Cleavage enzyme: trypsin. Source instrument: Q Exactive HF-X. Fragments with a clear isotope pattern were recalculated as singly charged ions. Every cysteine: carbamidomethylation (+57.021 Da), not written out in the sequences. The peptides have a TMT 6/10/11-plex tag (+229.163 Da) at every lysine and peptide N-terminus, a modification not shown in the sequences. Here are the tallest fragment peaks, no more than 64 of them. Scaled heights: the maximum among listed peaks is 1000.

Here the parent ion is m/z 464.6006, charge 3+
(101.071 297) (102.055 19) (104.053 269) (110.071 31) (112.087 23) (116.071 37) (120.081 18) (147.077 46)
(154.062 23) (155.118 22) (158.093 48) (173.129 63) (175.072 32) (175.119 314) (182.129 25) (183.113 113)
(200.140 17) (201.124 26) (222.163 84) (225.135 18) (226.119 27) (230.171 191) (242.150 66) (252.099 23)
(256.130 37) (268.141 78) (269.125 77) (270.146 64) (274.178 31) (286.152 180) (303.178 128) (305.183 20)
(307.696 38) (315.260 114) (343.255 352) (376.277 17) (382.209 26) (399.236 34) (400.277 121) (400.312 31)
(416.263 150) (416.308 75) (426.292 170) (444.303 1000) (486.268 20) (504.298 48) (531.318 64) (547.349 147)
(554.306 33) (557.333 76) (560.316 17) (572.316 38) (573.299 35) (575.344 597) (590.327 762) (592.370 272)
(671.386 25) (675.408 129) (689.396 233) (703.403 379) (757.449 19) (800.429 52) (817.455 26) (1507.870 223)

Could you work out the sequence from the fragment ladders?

The precursor, m/z 464.6006 with charge state 3+, has neutral mass 1390.780 Da.

With water plus a proton (19.018) as the starting point, the y ladder from the C-terminus reads:
y1 175.119: +156.101 = R
y2 303.178: +128.059 = Q
y3 416.263: +113.085 = L/I
y5 590.327: +174.064 = tentatively S + S
y6 689.396: +99.069 = V
y7 817.455: +128.059 = Q
Subtract the last y ion from the whole peptide (MH+): 574.33 = a gap, not read here

Series: b; read from: N-terminus; start: a proton (1.007):
b1 343.255: +342.248 = L/I with the terminal +229.16
b2 444.303: +101.048 = T
b3 575.344: +131.041 = M
b4 703.403: +128.059 = Q

So far the sequence reads LTMQV(174.064 Da)LQR, with masses in place of the unread parts. L = Leu or Ile.

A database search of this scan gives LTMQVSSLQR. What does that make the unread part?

- SS: calculated 174.064, observed 174.064
Its calculated mass is 1390.781 Da, and the precursor gives 1390.780.

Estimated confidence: very strong, 99%
Ion assignments: b2 = 444.303, y5 = 590.327, b3 = 575.344, b4 = 703.403, b1 = 343.255, y1 = 175.119, Q immonium = 101.071, M immonium = 104.053, y6 = 689.396, cleaved tag = 230.171, y2-NH3 = 286.152, b2-H2O = 426.292, y3 = 416.263, a3 = 547.349, a4 = 675.408, y2 = 303.178, a1 = 315.260, SL-H2O internal = 183.113, b3-H2O = 557.333, a2 = 416.308, LQ internal = 242.150, SL-CO internal = 173.129, y7-NH3 = 800.429, y1-NH3 = 158.093, SS-CO internal = 147.077, y5-H2O = 572.316, y5-NH3 = 573.299, y3-NH3 = 399.236, SS internal = 175.072, SL internal = 201.124, y7 = 817.455, y6-H2O = 671.386, R-NH3 immonium = 112.087, y4-NH3 = 486.268